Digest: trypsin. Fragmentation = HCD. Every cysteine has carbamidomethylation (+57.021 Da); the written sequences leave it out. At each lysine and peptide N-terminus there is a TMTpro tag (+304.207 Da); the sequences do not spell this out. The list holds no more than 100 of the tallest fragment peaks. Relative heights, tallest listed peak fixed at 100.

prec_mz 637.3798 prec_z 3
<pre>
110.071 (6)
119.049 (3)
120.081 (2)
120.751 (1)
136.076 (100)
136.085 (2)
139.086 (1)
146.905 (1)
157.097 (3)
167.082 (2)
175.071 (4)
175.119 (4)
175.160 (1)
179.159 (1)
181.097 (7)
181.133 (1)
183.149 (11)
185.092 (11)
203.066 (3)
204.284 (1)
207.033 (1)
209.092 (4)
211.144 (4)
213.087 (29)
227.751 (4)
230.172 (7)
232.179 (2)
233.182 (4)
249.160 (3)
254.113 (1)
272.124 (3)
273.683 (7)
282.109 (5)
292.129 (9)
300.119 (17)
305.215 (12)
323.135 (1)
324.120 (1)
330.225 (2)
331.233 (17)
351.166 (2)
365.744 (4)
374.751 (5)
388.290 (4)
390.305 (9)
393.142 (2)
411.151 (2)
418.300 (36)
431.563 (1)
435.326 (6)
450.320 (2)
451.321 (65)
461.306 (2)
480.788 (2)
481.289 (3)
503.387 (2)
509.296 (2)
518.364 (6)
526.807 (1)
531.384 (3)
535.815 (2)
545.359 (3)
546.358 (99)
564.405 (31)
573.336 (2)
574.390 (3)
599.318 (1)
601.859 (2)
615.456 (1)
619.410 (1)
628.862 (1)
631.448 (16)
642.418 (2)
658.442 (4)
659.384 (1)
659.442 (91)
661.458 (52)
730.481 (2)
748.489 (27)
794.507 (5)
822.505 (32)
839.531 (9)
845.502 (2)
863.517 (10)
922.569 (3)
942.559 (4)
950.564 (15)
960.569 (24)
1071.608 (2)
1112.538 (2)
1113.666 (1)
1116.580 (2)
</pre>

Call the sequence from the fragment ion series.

Given a precursor m/z of 637.3798 and a charge of 3+, the neutral mass equals 1909.118 Da.

In the y series, reading runs from the C-terminus and begins at water plus a proton (19.018):
y1 451.321: +432.303 = K(+304.21)
y2 564.405: +113.084 = L/I
y3 661.458: +97.053 = P
y4 748.489: +87.031 = S
y5 863.517: +115.028 = D
y6 960.569: +97.052 = P
Final y -> MH+: 949.56 = a stretch of undetermined residues

In the b series, reading runs from the N-terminus and begins at a proton (1.007):
b1 418.300: +417.293 = L/I with the terminal +304.21
b2 546.358: +128.058 = Q
b3 659.442: +113.084 = L/I
b4 822.505: +163.063 = Y
b5 950.564: +128.059 = Q

The sequence assigned to this spectrum is LQIYQPDSPLK, and its computed mass is 1909.117 Da. The masses do not tell L from I, so that choice is not read from the ladders.

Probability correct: 99%
Explained peaks:
m/z 451.321: y1
m/z 564.405: y2
m/z 661.458: y3
m/z 331.233: y3^2+
m/z 748.489: y4
m/z 374.751: y4^2+
m/z 863.517: y5
m/z 960.569: y6
m/z 480.788: y6^2+
m/z 418.300: b1
m/z 546.358: b2
m/z 659.442: b3
m/z 822.505: b4
m/z 950.564: b5
m/z 730.481: y4-H2O
m/z 365.744: y4-H2O^2+
m/z 845.502: y5-H2O
m/z 942.559: y6-H2O
m/z 1071.608: y7-NH3
m/z 535.815: y7-H2O^2+
m/z 642.418: b3-NH3
m/z 390.305: a1
m/z 518.364: a2
m/z 631.448: a3
m/z 794.507: a4
m/z 922.569: a5
m/z 157.097: SP-CO internal
m/z 167.082: SP-H2O internal
m/z 175.071: DS-CO internal
m/z 183.149: PL-CO internal
m/z 185.092: SP internal
m/z 203.066: DS internal
m/z 211.144: PL internal
m/z 213.087: PD internal
m/z 282.109: PDS-H2O internal
m/z 292.129: YQ internal
m/z 300.119: PDS internal
m/z 136.076: imm Y
m/z 305.215: tag ion